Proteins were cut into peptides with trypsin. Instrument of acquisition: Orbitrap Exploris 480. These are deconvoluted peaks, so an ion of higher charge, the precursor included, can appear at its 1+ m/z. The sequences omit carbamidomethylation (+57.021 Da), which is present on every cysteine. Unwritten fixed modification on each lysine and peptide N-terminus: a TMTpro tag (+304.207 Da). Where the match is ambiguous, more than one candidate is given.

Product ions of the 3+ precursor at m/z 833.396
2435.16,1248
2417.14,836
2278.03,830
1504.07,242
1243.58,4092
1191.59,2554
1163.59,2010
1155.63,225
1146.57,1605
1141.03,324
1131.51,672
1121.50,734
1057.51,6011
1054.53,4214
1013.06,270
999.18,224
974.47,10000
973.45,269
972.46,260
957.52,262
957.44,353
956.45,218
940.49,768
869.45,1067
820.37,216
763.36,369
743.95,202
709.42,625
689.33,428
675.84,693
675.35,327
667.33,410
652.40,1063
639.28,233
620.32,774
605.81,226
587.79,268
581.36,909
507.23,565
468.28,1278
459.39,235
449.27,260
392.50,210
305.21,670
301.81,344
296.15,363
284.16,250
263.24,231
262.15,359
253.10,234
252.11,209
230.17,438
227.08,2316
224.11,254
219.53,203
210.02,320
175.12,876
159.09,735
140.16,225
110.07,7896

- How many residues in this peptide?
  A total of 18 residues.

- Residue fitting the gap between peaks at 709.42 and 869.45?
  Peak-to-peak difference 160.03; matches cysteine (C) with carbamidomethylation, residue mass 160.03.

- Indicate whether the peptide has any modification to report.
  Yes. Modification list: oxidation on M10.

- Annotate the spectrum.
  [(175.12, "y1 +R"), (262.15, "y2 +S"), (507.23, "y4 +NM"), (620.32, "y5 +I"), (974.47, "y8 +PQE"), (1121.50, "y9 +M(+15.99)"), (468.28, "b1 +Y"), (581.36, "b2 +L"), (652.40, "b3 +A"), (709.42, "b4 +G"), (869.45, "b5 +C"), (940.49, "b6 +A"), (1054.53, "b7 +N"), (1191.59, "b8 +H"), (689.33, "b9 2+ +W"), (956.45, "y8-H2O"), (957.44, "y8-NH3"), (1057.51, "y9-CH4SO"), (1243.58, "y10-CH4SO"), (587.79, "b8-NH3 2+"), (1163.59, "a8"), (224.11, "internal NH-CO"), (252.11, "internal NH"), (110.07, "imm. H"), (159.09, "imm. W"), (305.21, "tag ion")]

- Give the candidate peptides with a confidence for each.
  1) YLAGCANHWM(+15.99)PQEINMSR | secure, 99%